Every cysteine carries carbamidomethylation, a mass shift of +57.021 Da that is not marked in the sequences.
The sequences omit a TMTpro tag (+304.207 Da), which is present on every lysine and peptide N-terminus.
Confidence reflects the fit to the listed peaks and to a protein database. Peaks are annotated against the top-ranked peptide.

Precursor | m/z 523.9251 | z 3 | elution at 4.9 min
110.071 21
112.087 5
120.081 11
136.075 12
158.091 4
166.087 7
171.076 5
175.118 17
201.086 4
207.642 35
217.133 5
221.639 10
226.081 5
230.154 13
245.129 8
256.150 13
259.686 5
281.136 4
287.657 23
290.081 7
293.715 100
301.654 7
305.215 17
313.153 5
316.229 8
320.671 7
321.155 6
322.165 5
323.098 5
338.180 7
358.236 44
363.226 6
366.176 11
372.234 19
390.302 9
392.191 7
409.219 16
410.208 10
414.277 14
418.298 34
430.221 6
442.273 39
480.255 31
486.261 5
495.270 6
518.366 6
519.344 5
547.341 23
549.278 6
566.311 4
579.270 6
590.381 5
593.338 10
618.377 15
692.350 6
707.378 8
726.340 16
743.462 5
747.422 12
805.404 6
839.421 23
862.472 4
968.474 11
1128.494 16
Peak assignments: Imm-H 110.071 | Imm-R-NH3 112.087 | Imm-F 120.081 | y1+ 166.087 | b1++ 221.639 | b2++ 301.654 | tag ion 305.215 | y2+ 313.153 | b3++ 366.176 | y3+ 410.208 | a1+ 414.277 | internal LCR 430.221 | b1+ 442.273 | y4-NH3+ 549.278 | y4+ 566.311 | y5+ 726.340 | y6+ 839.421 | y7+ 968.474 | y8+ 1128.494
Peptide candidates:
1) HCELCRPFF, probability 99%
PTMs: only the fixed ones; Calculated monoisotopic mass: 1568.7553 Da; Protein match: Laminin subunit beta-2 (LAMB2, P55268); Species: Homo sapiens; Observed mass: 1568.753 Da

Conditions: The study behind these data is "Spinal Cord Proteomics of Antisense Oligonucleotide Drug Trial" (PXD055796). Organism of origin: Homo sapiens. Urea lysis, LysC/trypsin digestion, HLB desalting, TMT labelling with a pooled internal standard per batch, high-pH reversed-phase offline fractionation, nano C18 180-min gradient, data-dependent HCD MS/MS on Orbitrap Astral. Sample conditions: run type: fraction series; material: spinal cord tissue; extract: high-pH reversed-phase peptide fraction; fraction: 87. Digestion of the proteins employed trypsin. Data were collected with HCD fragmentation on Orbitrap Astral.